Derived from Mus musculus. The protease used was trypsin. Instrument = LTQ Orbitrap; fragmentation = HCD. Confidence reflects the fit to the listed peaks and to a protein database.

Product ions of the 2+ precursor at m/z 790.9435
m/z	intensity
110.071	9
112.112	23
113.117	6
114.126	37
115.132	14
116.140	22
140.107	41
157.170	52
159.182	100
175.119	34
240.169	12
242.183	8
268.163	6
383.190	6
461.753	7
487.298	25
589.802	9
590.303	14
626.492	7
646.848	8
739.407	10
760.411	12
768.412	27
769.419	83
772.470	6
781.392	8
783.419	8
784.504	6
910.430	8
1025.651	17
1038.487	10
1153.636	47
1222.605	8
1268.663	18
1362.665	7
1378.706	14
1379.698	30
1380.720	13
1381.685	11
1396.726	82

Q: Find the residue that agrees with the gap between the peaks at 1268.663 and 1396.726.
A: The distance between the peaks is 128.063, which fits the residue mass of glutamine (Q), 128.059.

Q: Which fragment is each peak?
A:
175.119 → y1 +R
487.298 → y4 +QLA
772.470 → y6 +K(me2)E
1153.636 → y9 +AFY
1268.663 → y10 +D
1396.726 → y11 +Q
1378.706 → y11-H2O
1379.698 → y11-NH3
157.170 → a1

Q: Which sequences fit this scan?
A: (me2)-K(me2)QDAFYK(me2)EQLAR
Posterior probability: 0.90